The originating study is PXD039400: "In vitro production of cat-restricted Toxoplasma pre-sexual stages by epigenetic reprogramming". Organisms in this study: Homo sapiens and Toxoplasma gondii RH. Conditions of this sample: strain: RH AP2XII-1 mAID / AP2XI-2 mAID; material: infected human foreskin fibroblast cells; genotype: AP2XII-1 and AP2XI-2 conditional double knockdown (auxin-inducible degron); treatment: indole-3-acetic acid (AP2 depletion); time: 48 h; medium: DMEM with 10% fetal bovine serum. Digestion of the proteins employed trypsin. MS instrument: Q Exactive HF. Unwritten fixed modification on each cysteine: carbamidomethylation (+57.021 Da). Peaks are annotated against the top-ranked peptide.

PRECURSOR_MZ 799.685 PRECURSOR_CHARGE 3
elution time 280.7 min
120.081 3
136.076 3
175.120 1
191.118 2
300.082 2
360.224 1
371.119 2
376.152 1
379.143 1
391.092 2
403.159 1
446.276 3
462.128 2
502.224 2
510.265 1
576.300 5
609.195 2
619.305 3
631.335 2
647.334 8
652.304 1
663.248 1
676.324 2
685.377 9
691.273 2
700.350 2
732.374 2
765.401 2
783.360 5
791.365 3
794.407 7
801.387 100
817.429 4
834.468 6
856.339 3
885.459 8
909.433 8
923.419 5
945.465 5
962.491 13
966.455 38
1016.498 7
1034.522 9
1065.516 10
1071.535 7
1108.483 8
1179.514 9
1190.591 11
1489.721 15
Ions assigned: immonium F at 120.081 | y3 at 360.224 | int. CAF at 379.143 | b3 at 391.092 | b4 at 462.128 | y5 at 576.300 | b5 at 609.195 | y6 at 647.334 | y7 at 794.407 | y8 at 909.433 | y9 at 966.455 | y10 at 1065.516
Leading candidate: DDCAFFGVFDGTVGDFASENVK (90%)
Elemental formula: C106H149N25O37S
Theoretical neutral mass: 2396.0267 Da
Share of listed intensity explained: 24%
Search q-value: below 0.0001
From protein: Serine-threonine phosophatase 2C (BN1205_023920, A0A0F7UXX2)
Residues: 58-79
Taxon: Toxoplasma gondii
Precursor neutral mass: 2396.033 Da
Order taken from the database: D1-C3, F6-T12, S18-E19, N20-K22